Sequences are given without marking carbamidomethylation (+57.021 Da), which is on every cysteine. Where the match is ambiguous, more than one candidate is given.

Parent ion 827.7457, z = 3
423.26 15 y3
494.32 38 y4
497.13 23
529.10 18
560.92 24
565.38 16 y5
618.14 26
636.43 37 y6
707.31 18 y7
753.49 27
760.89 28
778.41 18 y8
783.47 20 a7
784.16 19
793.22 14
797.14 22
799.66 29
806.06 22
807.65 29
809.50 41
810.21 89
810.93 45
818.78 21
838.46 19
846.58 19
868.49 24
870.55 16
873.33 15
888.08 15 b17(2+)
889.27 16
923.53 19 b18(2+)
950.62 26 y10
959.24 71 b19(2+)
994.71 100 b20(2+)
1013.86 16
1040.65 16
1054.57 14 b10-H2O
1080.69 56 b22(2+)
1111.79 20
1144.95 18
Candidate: IQSTYAFFGGSCVLTAAAAAATFR
Est. probability: 90%
Modified residues: only the fixed ones | Chemical formula: C112H169N29O33S | Calculated mass: 2480.2158 Da | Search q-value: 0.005 | Stretches of unproven order: I1-L14, T15-A16, F23-R24

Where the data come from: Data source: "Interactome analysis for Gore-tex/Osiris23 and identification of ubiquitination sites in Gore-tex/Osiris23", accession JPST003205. The sample was taken from Drosophila melanogaster. Sample details: strain: Schneider 2 (S2) cells; material: cultured cells; medium: Sf-900II serum-free medium. Proteolysis: trypsin. Low-resolution MS/MS; allow 0.5 m/z on fragment masses.